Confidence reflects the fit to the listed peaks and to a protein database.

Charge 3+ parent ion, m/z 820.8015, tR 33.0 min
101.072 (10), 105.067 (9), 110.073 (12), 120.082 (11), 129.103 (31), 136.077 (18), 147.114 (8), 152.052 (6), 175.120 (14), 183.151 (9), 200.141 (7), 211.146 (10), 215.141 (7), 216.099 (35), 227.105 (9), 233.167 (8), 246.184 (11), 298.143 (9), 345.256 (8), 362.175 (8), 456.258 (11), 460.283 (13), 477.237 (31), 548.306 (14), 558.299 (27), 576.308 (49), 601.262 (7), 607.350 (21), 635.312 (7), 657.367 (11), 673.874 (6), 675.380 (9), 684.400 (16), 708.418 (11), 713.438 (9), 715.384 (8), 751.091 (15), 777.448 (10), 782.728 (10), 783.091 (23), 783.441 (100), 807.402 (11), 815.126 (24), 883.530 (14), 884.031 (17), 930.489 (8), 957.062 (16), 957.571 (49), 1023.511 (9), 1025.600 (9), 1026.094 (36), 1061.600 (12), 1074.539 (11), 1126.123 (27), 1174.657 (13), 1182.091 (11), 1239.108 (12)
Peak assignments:
ion	m/z
y1+ +R	175.120
y4+ +PPS	456.258
y16++	883.530
y17++ +F	957.062
y18++ +H	1025.600
b2+ +LP	211.146
b12++	673.874
b10-H2O+	1174.657
a2+	183.151
p-NH3+++	815.126
imm(H)	110.073
imm(F)	120.082
imm(Y)	136.077
y16++ 13C	884.031
Peptide: LPEAHFELVRPGIVLYGLPPSR
Match probability: 0.90
Other candidates: none close
Modified residues: none | Monoisotopic mass: 2459.3689 Da | Mass error: +5.6 ppm | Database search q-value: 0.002 | Species: Acididesulfobacillus acetoxydans | Order taken from the database: L1-P2, E3-A4, E7-G12, I13-L18, P19-S21

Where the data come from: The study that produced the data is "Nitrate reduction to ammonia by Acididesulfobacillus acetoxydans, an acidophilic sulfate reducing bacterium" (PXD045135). organism=Acididesulfobacillus acetoxydans. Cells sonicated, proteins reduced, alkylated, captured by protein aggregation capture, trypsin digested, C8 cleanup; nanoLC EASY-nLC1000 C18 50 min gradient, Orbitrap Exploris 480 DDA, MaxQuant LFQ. The sample: strain: DSM 29876; material: cells; medium: anoxic basal medium with glycerol and yeast extract; time: mid-exponential phase; treatment: nitrate as electron acceptor (20 mM nitrate). The digestion used trypsin. Spectra were acquired by HCD fragmentation; the instrument was Orbitrap Exploris 480.